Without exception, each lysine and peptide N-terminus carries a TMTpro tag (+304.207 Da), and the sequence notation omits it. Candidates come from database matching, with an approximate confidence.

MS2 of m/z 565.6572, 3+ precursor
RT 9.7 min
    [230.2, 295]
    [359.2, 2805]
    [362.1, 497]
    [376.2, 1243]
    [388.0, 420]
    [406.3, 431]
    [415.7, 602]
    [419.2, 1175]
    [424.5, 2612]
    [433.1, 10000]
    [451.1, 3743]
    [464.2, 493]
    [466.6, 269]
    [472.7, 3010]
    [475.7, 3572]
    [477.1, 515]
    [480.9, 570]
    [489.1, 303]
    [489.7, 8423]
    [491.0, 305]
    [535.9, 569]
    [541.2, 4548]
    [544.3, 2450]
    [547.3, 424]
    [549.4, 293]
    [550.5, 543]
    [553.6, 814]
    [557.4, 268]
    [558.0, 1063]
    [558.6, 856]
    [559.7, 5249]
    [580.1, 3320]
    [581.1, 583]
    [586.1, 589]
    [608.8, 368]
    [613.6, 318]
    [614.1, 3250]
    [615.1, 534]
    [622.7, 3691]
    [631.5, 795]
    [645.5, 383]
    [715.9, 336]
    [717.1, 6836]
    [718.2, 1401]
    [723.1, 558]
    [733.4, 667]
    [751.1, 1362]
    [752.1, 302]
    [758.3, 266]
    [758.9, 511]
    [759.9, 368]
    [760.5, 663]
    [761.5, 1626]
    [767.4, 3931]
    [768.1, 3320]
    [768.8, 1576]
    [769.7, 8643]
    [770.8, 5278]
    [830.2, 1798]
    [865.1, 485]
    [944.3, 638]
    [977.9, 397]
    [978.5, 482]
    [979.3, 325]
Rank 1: TAHHNIHEK
Probability correct: 99%
PTMs: only the fixed ones; Precursor mass error: -0.7 ppm; Share of listed intensity explained: 57%; Bonds covered: 7 of 8; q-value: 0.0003; Observed mass: 1693.950 Da; Residues whose order the peaks leave open: T1-A2
Peak labels: 359.2 y3²⁺, 376.2 b4²⁺, 433.1 b5²⁺, 451.1 y1, 472.7 y5²⁺, 477.1 b2, 489.7 b6²⁺, 541.2 y6²⁺, 558.0 b7²⁺, 559.7 prec-H2O³⁺, 580.1 y2, 581.1 y2 13C, 586.1 a3, 614.1 b3, 615.1 b3 13C, 622.7 b8²⁺, 717.1 y3, 718.2 y3 13C, 751.1 b4, 752.1 b4 13C, 830.2 y4, 865.1 b5, 944.3 y5

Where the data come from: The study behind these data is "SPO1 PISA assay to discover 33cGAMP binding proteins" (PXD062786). Sample: Bacillus phage SPO1. Conditions of this sample: material: phage-infected cell lysate; extract: soluble protein after heat treatment (PISA); multiplexed conditions: buffer control, 3′3′-cGAMP 200 µM, 3′3′-cGG 200 µM; heat gradient 48–58 °C. Cleavage enzyme: trypsin. Acquisition: CID on Orbitrap Eclipse. Fragment m/z values are accurate only to about 0.5.